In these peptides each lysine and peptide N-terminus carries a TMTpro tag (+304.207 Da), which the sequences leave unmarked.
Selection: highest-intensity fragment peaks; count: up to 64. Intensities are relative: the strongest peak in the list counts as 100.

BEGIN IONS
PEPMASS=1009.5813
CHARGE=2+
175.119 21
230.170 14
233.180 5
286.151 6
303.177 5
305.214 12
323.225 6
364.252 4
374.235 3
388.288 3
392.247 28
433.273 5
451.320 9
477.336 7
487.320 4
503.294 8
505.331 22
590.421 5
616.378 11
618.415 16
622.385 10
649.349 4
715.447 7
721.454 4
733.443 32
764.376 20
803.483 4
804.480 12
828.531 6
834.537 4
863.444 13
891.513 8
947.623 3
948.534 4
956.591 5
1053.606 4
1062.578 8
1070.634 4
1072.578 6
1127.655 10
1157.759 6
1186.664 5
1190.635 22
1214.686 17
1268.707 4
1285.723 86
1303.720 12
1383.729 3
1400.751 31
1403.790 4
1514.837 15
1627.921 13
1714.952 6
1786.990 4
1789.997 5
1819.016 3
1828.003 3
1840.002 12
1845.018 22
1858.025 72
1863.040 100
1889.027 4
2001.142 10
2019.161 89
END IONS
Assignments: 175.119 is y1+; 286.151 is y2-NH3+; 303.177 is y2+; 305.214 is tag ion; 364.252 is a1+; 392.247 is b1+; 477.336 is a2+; 487.320 is b2-H2O+; 503.294 is y4+; 505.331 is b2+; 590.421 is a3+; 616.378 is y5+; 618.415 is b3+; 715.447 is y6+; 733.443 is b4+; 804.480 is b5+; 828.531 is y7+; 891.513 is b6+; 948.534 is b7+; 956.591 is y8+; 1053.606 is y9-NH3+; 1062.578 is b8+; 1070.634 is y9+; 1127.655 is y10+; 1190.635 is b9+; 1214.686 is y11+; 1268.707 is y12-NH3+; 1285.723 is y12+; 1303.720 is b10+; 1383.729 is y13-NH3+; 1400.751 is y13+
Candidate sequences:
  SLIDASGNQLVLTVQR [0.99]
Modifications: only the fixed ones
Formula: C81[13C]7H153N23[15N]2O28
Calculated mass: 2017.1492 Da
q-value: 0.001
From protein: Synaptopodin 2-like protein (SYNPO2L, Q9H987)
Species: Homo sapiens
Precursor neutral mass: 2017.148 Da
Peptide ends: one end was not made by the enzyme

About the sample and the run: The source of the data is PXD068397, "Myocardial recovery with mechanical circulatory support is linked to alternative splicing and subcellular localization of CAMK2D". Taxon: Homo sapiens. Cleavage enzyme: trypsin. The instrument in this experiment was Q Exactive HF-X. Fragment peaks have been charge-reduced to 1+ wherever their charge could be determined.